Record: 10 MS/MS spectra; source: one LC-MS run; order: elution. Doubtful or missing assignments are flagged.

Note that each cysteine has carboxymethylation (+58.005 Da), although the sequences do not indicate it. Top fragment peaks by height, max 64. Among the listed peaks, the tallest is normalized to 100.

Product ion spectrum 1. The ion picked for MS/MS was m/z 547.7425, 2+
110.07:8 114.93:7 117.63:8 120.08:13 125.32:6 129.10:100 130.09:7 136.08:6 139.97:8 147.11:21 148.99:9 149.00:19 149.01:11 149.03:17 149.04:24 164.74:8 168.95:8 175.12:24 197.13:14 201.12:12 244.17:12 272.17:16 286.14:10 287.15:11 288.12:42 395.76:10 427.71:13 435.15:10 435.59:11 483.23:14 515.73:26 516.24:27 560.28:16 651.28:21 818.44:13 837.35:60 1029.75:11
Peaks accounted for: no ion series assigned
Plausible peptides: none found

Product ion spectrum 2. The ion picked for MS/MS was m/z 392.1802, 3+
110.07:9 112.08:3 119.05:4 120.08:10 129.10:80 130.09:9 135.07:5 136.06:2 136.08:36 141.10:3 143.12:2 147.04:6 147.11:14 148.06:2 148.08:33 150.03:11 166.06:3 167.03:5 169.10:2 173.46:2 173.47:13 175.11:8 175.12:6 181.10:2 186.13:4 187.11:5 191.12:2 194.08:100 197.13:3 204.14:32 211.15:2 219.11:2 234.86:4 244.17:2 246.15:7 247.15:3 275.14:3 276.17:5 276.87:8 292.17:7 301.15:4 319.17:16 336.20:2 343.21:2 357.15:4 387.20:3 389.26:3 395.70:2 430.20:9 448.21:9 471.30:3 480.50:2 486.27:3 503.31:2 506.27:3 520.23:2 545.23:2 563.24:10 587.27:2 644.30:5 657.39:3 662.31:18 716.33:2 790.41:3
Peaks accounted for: no ion series assigned
Plausible peptides: none found

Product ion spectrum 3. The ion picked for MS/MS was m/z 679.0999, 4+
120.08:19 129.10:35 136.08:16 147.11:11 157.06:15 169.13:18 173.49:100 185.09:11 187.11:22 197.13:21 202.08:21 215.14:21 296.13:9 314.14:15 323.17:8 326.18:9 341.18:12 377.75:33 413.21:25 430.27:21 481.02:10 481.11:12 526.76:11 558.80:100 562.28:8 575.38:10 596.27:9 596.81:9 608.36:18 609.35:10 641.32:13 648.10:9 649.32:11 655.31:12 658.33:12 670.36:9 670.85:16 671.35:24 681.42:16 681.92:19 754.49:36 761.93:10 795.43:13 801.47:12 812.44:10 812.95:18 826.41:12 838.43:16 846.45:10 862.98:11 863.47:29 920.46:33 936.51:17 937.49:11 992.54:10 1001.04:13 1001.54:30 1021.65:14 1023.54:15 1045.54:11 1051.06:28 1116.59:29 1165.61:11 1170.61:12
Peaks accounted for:
- 147.11: y1 +K
- 430.27: y4 +PSV
- 754.49: y7 +PVK
- 377.75: y7 2+
- 1021.65: y10 +PGI
- 575.38: y11 2+ +K
- 681.42: y13 2+ +PD
- 761.93: y14 2+ +C
- 812.44: y15 2+ +T
- 862.98: y16 2+ +T
- 936.51: y17 2+ +F
- 1001.04: y18 2+ +E
- 202.08: b2 +SN
- 129.10: y1-H2O
- 596.27: b6-H2O
- 296.13: internal PSE-H2O
- 314.14: internal PSE
- 341.18: internal PDK
- 413.21: internal PSEV
- 641.32: internal PSEVVE
- 120.08: immonium F
- 681.92: y13 2+ isotope
Plausible peptides:
1. SNPSEVVEFTTCPDKPGIPVKPSVK (prob. 90%)

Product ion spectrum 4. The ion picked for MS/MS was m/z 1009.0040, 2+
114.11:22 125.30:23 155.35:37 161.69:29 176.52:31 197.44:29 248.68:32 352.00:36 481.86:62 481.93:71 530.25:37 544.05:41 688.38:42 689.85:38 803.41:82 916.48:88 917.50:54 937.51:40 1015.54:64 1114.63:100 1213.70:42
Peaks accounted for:
- 688.38: y6
- 803.41: y7 +D
- 916.48: y8 +L
- 1015.54: y9 +V
- 1114.63: y10 +V
- 1213.70: y11 +V
Plausible peptides:
1. LTQNADCVVVLDNTALNR (prob. 90%)

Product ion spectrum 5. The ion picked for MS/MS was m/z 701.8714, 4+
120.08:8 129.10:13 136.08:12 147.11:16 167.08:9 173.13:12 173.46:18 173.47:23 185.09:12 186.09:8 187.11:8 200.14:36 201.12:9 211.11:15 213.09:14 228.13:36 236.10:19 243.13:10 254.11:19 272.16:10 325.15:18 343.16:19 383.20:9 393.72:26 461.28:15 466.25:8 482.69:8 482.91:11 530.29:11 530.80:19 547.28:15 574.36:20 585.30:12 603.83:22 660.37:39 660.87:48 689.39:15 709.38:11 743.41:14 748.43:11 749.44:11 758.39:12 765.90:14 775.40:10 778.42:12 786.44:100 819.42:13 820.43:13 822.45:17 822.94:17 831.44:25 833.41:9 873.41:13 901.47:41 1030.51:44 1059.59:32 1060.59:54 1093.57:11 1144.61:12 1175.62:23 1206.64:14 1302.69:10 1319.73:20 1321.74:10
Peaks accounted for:
- 147.11: y1 +K
- 461.28: y5
- 574.36: y6 +L
- 689.39: y7 +D
- 786.44: y8 +P
- 393.72: y8 2+
- 901.47: y9 +D
- 1030.51: y10 +E
- 129.10: b2 2+ +KK
- 1093.57: b10
- 547.28: b10 2+
- 1206.64: b11 +I
- 603.83: b11 2+
- 1319.73: b12 +L
- 660.37: b12 2+
- 831.44: b16 2+
- 187.11: y2-NH3
- 1302.69: b12-NH3
- 743.41: b14-H2O 2+
- 822.45: b16-H2O 2+
- 822.94: b16-NH3 2+
- 167.08: internal PS-H2O
- 173.13: internal SL-CO
- 185.09: internal PS
- 201.12: internal SL
- 213.09: internal DP
- 243.13: internal LE
- 272.16: internal SAI
- 343.16: internal PSSA
- 383.20: internal PDLG
- 136.08: immonium Y
- 660.87: b12 2+ isotope
Plausible peptides:
1. KKYDLESASAILPSSAIEDPDLGSLGK (prob. 90%)

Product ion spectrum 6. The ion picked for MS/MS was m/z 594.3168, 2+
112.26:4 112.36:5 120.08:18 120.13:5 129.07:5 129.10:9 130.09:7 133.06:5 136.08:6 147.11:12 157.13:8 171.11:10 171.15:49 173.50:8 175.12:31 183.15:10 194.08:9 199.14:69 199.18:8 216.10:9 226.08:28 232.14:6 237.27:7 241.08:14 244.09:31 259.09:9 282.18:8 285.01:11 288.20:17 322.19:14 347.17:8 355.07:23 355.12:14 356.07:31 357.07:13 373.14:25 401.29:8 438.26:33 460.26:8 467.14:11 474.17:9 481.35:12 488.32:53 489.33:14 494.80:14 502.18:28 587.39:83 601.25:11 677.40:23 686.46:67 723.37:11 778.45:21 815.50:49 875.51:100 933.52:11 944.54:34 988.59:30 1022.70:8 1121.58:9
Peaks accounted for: no ion series assigned
Plausible peptides: no confident match

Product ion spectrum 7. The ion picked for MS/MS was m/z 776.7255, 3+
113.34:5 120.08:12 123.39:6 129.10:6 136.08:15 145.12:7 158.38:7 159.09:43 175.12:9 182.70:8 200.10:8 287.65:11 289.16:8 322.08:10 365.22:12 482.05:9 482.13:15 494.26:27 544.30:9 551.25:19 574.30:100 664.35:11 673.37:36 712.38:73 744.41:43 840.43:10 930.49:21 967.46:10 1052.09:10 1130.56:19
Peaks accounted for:
- 175.12: y1 +R
- 574.30: y5
- 287.65: y5 2+
- 673.37: y6 +V
- 744.41: y7 +A
- 930.49: y8 +W
- 1130.56: y10 +AE
- 712.38: y13 2+ +PPV
- 200.10: b2 +AQ
- 365.22: internal PPVA
- 494.26: internal PPVAE
- 120.08: immonium F
- 159.09: immonium W
Plausible peptides:
1. AQSFDVASVPPVAEWAVPQSSR (prob. 90%)

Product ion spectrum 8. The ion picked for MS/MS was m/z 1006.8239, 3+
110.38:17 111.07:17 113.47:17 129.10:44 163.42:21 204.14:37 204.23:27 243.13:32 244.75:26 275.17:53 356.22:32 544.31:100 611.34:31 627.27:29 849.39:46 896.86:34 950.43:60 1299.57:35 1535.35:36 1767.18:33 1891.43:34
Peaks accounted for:
- 204.14: y2 +GK
- 275.17: y3 +A
- 544.31: y6 +PTA
- 849.39: y9 +CGS
- 950.43: y10 +T
- 1299.57: y13 +SDF
- 243.13: b2 +EL
- 356.22: b3 +L
- 129.10: y1-H2O
- 627.27: internal PDDAID
Plausible peptides:
1. ELLAKPIGPDDAIDALSSDFTCGSPTAAGK (prob. 90%)

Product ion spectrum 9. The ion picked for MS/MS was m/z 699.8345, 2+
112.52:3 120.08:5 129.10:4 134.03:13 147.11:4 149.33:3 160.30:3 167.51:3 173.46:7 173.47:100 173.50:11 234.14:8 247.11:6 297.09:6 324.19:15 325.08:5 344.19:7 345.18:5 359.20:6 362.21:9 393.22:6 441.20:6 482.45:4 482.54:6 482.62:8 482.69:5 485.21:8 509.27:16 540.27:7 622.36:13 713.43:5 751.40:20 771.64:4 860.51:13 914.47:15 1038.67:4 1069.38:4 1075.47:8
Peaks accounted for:
- 147.11: y1 +K
- 234.14: y2 +S
- 362.21: y3 +Q
- 509.27: y4 +F
- 622.36: y5 +L
- 751.40: y6 +E
- 914.47: y7 +Y
- 1075.47: y8 +C
- 324.19: b3 +(-17.03)-QVL
- 485.21: b4 +C
- 129.10: y1-H2O
- 344.19: y3-H2O
- 345.18: y3-NH3
- 120.08: immonium F
Plausible peptides:
1. (-17.03)-QVLCYELFQSK (prob. 99%)

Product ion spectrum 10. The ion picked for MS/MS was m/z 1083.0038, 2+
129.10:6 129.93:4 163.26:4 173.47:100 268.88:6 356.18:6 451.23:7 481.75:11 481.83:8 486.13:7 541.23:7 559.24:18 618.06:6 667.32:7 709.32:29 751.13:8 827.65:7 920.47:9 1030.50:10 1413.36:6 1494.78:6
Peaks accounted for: no ion series assigned
Plausible peptides: unidentified

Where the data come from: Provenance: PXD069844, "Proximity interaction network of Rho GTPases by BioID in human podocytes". Sample source (organism): Homo sapiens. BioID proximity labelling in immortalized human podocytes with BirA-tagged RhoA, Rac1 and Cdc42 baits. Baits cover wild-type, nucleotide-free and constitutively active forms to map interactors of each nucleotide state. Sample details: material: immortalized podocytes, streptavidin pulldown; treatment: BioID bait Cdc42; genotype: wild type. The proteins were cleaved with trypsin. The instrument in this experiment was Orbitrap Fusion.